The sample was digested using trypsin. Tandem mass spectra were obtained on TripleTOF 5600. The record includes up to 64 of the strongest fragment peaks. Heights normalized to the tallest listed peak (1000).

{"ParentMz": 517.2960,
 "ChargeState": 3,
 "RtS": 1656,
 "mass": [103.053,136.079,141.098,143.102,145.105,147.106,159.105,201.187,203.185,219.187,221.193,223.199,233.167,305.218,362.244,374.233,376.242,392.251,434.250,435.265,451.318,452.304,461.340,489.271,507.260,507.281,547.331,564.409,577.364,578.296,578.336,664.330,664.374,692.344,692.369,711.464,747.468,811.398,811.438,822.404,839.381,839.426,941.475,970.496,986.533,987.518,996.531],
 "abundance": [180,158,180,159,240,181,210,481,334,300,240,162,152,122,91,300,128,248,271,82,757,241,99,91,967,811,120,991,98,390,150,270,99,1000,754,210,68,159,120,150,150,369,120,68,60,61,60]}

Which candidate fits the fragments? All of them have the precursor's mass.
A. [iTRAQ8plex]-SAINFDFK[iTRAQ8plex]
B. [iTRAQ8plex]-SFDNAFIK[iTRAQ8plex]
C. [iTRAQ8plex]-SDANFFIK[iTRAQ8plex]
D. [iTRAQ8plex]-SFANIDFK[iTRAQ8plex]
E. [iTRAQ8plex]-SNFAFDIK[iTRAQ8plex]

The answer is [iTRAQ8plex]-SDANFFIK[iTRAQ8plex], option C. Count the b and y ions that match: 2 for A, 5 for B, 8 for C, 2 for D and 3 for E.

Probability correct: 0.99
Peak assignments:
- 305.218: intact tag
- 392.251: b1
- 451.318: y1
- 489.271: b2-H2O
- 507.281: b2
- 564.409: y2
- 578.296: b3
- 692.344: b4
- 711.464: y3
- 811.438: a5
- 822.404: b5-NH3
- 839.426: b5